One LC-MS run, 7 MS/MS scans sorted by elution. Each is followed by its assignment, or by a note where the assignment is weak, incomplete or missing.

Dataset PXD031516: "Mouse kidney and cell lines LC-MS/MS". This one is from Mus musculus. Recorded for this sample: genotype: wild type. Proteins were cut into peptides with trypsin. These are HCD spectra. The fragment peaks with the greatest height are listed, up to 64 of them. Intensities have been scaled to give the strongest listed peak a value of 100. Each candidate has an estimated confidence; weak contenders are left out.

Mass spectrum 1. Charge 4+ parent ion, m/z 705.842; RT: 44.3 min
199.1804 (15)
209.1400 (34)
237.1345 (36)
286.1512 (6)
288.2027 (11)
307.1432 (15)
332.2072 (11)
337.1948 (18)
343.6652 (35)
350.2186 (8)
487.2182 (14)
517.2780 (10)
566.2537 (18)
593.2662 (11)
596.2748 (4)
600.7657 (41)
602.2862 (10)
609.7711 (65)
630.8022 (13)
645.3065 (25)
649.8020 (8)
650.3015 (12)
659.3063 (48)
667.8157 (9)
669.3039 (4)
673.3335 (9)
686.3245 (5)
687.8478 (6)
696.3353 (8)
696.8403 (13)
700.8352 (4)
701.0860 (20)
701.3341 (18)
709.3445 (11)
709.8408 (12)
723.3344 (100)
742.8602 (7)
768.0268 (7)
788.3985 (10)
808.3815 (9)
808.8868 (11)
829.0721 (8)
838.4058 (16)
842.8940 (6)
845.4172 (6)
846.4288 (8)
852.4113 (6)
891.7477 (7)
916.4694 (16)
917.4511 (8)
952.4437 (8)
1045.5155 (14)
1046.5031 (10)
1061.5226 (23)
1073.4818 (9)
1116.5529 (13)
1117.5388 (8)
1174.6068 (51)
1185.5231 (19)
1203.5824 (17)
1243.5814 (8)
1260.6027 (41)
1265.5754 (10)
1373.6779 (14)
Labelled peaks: 307.1432 (y2 +C[+57.0215]K) | 517.2780 (y4 +PL) | 337.1948 (y5++ +R) | 788.3985 (y6 +D) | 916.4694 (y7 +Q) | 1045.5155 (y8 +E) | 1116.5529 (y9 +A) | 1203.5824 (y10 +S) | 602.2862 (y10++) | 1260.6027 (y11 +G) | 630.8022 (y11++) | 1373.6779 (y12 +I) | 286.1512 (b4++) | 686.3245 (b5 +D) | 343.6652 (b5++) | 487.2182 (b8++ +SAE) | 566.2537 (b10++ +TG) | 609.7711 (b11++ +S) | 659.3063 (b12++ +V) | 723.3344 (b13++ +Q) | 808.3815 (b15++ +IG) | 1073.4818 (b20++) | 768.0268 (b21+++ +R) | 1243.5814 (y11-NH3) | 742.8602 (y13-NH3++) | 669.3039 (b5-NH3) | 600.7657 (b11-H2O++) | 650.3015 (b12-H2O++) | 842.8940 (b16-H2O++) | 700.8352 (prec-H2O++++) | 701.0860 (prec-NH3++++) | 701.3341 (prec-NH3++++ isotope) | 808.8868 (b15++ isotope)
Candidate: RREEDSAETGSVQIGSAEQDRPLC[+57.0215]K at M+2
Confidence: 0.99
Lower-ranked matches: none
Protein match: Death-inducer obliterator 1 (Dido1, Q8C9B9)
Order not fixed by the main ion series: R1-E4, S6-E8, T9-G10, P22-L23, C24-K25

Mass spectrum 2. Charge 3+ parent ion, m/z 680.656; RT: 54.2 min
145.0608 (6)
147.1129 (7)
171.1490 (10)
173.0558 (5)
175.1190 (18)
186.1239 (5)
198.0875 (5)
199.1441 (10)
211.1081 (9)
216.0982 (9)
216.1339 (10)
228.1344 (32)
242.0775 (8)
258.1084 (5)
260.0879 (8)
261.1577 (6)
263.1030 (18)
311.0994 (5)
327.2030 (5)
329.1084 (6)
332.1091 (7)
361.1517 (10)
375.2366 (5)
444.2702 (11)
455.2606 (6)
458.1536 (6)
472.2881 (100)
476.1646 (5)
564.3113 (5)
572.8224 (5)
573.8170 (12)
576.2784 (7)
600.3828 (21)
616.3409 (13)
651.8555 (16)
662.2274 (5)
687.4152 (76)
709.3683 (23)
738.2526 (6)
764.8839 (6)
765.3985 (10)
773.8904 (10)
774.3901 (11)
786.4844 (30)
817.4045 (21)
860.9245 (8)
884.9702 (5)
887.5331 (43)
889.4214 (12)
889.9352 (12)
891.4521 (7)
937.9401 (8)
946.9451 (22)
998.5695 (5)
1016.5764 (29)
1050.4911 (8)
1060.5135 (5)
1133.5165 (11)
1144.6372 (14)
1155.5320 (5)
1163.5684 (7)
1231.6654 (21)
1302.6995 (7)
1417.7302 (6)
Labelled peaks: 175.1190 (y1 +R) | 375.2366 (y3 +SL) | 472.2881 (y4 +P) | 600.3828 (y5 +K) | 687.4152 (y6 +S) | 786.4844 (y7 +V) | 887.5331 (y8 +T) | 444.2702 (y8++) | 1016.5764 (y9 +E) | 1144.6372 (y10 +Q) | 572.8224 (y10++) | 1231.6654 (y11 +S) | 616.3409 (y11++) | 1302.6995 (y12 +A) | 651.8555 (y12++) | 1417.7302 (y13 +D) | 709.3683 (y13++) | 773.8904 (y14++ +E) | 817.4045 (y15++ +S) | 860.9245 (y16++ +S) | 946.9451 (y18++ +N[+0.9840]G) | 263.1030 (b2 +FN[+0.9840]) | 738.2526 (b7) | 455.2606 (y4-NH3) | 228.1344 (y4-NH3++) | 998.5695 (y9-H2O) | 564.3113 (y10-NH3++) | 764.8839 (y14-H2O++) | 937.9401 (y18-H2O++) | 145.0608 (internal GS) | 173.0558 (internal N[+0.9840]G) | 198.0875 (internal SQ-H2O) | 216.0982 (internal SQ) | 216.1339 (internal SK) | 242.0775 (internal N[+0.9840]GS-H2O) | 258.1084 (internal QE) | 260.0879 (internal N[+0.9840]GS) | 332.1091 (internal SED) | 774.3901 (y14++ isotope)
Candidate: FN[+0.9840]GSSEDASQETVSKPSLR
Confidence: 0.99
Lower-ranked matches: none
Protein match: DNA replication licensing factor MCM6 (Mcm6, P97311)
Order not fixed by the main ion series: S17-L18

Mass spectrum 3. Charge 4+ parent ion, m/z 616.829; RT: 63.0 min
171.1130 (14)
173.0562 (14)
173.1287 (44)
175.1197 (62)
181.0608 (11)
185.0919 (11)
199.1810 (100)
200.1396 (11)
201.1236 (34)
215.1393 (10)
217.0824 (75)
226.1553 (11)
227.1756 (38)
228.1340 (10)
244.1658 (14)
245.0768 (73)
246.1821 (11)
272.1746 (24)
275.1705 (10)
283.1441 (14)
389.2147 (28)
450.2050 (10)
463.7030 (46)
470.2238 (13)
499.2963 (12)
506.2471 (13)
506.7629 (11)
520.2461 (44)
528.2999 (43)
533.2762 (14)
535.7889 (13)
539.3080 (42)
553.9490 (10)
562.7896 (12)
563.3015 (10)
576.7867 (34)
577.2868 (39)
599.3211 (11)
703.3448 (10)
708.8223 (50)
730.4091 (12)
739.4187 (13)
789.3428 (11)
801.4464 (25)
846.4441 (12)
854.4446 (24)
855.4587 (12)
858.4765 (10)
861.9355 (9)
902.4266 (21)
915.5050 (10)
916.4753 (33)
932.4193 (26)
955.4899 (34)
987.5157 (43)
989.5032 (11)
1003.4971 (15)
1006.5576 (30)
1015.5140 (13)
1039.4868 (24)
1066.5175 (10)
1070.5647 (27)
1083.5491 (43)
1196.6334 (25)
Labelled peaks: 275.1705 (y2 +QK) | 730.4091 (y6) | 858.4765 (y7 +Q) | 915.5050 (y8 +G) | 801.4464 (y14++) | 916.4753 (y16++ +ET) | 217.0824 (b2 +DT) | 1015.5140 (y18-NH3++)
Candidate: DTLSQSETKTKSLEGQVENLQK at M+1
Confidence: 0.50
Lower-ranked matches: none

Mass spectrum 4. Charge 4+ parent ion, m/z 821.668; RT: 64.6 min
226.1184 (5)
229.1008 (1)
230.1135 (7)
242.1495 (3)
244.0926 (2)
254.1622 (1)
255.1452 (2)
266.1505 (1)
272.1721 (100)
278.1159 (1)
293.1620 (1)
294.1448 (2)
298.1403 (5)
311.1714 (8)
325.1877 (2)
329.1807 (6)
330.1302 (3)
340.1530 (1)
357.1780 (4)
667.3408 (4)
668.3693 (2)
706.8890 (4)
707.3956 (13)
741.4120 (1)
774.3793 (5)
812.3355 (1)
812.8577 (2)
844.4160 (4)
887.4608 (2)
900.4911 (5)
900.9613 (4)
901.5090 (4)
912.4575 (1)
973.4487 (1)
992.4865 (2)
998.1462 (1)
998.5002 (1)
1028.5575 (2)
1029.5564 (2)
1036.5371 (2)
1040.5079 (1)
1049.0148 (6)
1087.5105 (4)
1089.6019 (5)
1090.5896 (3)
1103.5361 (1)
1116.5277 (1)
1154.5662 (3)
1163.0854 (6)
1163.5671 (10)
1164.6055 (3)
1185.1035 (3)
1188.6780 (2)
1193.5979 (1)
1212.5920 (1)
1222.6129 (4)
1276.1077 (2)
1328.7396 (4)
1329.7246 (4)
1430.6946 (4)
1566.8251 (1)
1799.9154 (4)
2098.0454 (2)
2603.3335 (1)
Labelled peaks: 272.1721 (y2 +PR) | 774.3793 (y8) | 887.4608 (y9 +L) | 1212.5920 (y12 +STH) | 230.1135 (b2 +QT) | 329.1807 (b3 +V) | 254.1622 (y2-H2O) | 255.1452 (y2-NH3) | 311.1714 (b3-H2O) | 667.3408 (b6-H2O) | 992.4865 (b9-H2O) | 229.1008 (internal PM) | 242.1495 (internal IQ) | 244.0926 (internal QD) | 298.1403 (internal PAE) | 357.1780 (internal IQD)
Candidate: QTVIQDPMPAEPHSQKPLASTHLTSAAGDPR at M+3
Confidence: 0.50
Lower-ranked matches: QTVIQDPMPAEPHSQ[+0.9840]KPLASTHLTSAAGDPR at M+2, probability 0.10
A deamidated peptide is hard to tell from a heavier isotope of the unmodified one.

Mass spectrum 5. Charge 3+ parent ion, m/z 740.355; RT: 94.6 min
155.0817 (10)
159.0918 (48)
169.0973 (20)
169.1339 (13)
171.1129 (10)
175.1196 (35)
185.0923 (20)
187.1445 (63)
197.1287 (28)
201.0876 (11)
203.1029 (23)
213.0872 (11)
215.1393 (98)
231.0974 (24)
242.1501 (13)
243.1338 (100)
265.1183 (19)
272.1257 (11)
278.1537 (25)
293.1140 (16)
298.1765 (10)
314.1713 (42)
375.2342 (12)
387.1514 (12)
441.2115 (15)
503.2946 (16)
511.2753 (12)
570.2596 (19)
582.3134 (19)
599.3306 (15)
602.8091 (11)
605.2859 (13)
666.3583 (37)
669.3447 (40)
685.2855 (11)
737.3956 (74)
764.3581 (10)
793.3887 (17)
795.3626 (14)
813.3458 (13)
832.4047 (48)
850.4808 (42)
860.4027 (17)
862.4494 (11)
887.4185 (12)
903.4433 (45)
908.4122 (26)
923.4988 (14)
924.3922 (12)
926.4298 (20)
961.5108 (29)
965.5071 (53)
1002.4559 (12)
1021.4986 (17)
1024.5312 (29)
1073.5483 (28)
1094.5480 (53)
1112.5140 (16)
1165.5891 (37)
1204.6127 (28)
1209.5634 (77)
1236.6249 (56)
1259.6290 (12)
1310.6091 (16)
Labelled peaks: 278.1537 (y2 +MK) | 570.2596 (y4 +EY) | 685.2855 (y5 +D) | 813.3458 (y6 +Q) | 926.4298 (y7 +L) | 1112.5140 (y8 +W) | 1209.5634 (y9 +P) | 605.2859 (y9++) | 887.4185 (y14++) | 1002.4559 (y16++ +TE) | 215.1393 (b2 +LT) | 908.4122 (y7-H2O) | 197.1287 (b2-H2O) | 298.1765 (b3-H2O) | 187.1445 (a2) | 314.1713 (internal EAL) | 159.0918 (imm(W))
Candidate: LTTEEALNHPWLQDEYMK at M+1
Confidence: 0.99
Lower-ranked matches: none
Protein match: Serine/threonine-protein kinase Chk2 (Chek2, Q9Z265)
Order not fixed by the main ion series: L1-T2, T3-E4, E5-H9, E15-Y16, M17-K18

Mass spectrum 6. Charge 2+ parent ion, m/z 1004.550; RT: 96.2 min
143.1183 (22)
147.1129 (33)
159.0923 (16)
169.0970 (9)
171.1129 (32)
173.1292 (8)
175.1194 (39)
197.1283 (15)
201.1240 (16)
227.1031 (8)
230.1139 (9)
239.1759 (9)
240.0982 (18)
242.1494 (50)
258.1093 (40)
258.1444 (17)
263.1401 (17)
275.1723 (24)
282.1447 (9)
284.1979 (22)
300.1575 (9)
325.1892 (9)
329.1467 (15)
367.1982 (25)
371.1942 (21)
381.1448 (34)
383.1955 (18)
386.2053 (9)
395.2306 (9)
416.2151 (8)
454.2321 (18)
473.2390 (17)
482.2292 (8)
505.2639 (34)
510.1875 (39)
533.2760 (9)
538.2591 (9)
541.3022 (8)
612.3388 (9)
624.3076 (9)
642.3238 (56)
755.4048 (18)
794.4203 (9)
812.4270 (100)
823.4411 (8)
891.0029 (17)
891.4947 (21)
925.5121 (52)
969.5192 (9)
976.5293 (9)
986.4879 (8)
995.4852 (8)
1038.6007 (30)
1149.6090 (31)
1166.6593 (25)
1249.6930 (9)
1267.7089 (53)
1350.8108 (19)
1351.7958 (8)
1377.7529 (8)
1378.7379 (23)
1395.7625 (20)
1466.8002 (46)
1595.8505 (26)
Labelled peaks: 147.1129 (y1 +K) | 275.1723 (y2 +Q) | 505.2639 (y4 +TE) | 642.3238 (y5 +H) | 755.4048 (y6 +L) | 812.4270 (y7 +G) | 925.5121 (y8 +I) | 1038.6007 (y9 +L) | 1166.6593 (y10 +Q) | 1267.7089 (y11 +T) | 1395.7625 (y12 +Q) | 1466.8002 (y13 +A) | 1595.8505 (y14 +E) | 171.1129 (b2 +GL) | 284.1979 (b3 +L) | 541.3022 (b5 +QE) | 612.3388 (b6 +A) | 258.1444 (y2-NH3) | 386.2053 (y3-H2O) | 624.3076 (y5-H2O) | 794.4203 (y7-H2O) | 1249.6930 (y11-H2O) | 1377.7529 (y12-H2O) | 1378.7379 (y12-NH3) | 395.2306 (b4-NH3) | 823.4411 (b8-H2O) | 143.1183 (a2) | 230.1139 (internal QT) | 240.0982 (internal QE-H2O) | 242.1494 (internal LQ) | 258.1093 (internal QE) | 329.1467 (internal QEA) | 371.1942 (internal LQE)
Candidate: GLLQEAQTQLIGLHTEQK at M+1
Confidence: 0.99
Lower-ranked matches: none
Protein match: Sperm-associated antigen 5 (Spag5, Q7TME2)
Order not fixed by the main ion series: G1-L2, T15-E16

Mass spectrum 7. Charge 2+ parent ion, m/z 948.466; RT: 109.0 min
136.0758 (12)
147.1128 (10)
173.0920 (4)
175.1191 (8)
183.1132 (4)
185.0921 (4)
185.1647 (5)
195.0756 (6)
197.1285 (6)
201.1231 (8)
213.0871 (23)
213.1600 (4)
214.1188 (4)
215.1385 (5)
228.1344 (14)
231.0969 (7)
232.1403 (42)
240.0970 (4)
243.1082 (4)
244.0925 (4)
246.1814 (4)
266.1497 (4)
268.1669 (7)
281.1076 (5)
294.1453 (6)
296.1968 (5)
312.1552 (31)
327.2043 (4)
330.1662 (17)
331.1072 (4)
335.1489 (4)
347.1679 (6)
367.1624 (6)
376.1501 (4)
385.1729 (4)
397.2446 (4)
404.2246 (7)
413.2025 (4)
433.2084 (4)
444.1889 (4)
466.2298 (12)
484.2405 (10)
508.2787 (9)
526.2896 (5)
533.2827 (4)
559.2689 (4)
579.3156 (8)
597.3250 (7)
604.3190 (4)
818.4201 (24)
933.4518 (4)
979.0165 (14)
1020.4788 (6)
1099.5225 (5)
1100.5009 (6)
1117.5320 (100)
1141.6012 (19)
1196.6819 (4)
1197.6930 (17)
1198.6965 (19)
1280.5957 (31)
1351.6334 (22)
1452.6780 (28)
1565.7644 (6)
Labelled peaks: 175.1191 (y1 +R) | 232.1403 (y2 +G) | 347.1679 (y3 +D) | 818.4201 (y7) | 933.4518 (y8 +D) | 1020.4788 (y9 +S) | 1117.5320 (y10 +P) | 559.2689 (y10++) | 1280.5957 (y11 +Y) | 1351.6334 (y12 +A) | 1452.6780 (y13 +T) | 1565.7644 (y14 +I) | 231.0969 (b2 +ET) | 330.1662 (b3 +V) | 1099.5225 (y10-H2O) | 1100.5009 (y10-NH3) | 213.0871 (b2-H2O) | 312.1552 (b3-H2O) | 526.2896 (b5-H2O) | 597.3250 (b6-H2O) | 173.0920 (internal TA) | 183.1132 (internal TV-H2O) | 185.0921 (internal PS) | 185.1647 (internal VI-CO) | 197.1285 (internal IT-H2O) | 201.1231 (internal TV) | 213.1600 (internal VI) | 215.1385 (internal IT) | 228.1344 (internal LN) | 413.2025 (internal PSDL) | 433.2084 (internal TAYP) | 136.0758 (imm(Y))
Candidate: ETVITAYPSDLNMIDGR at M+1
Confidence: 0.99
Lower-ranked matches: none
Protein match: Tensin-3 (Tns3, Q5SSZ5)
Order not fixed by the main ion series: E1-T2, L11-I14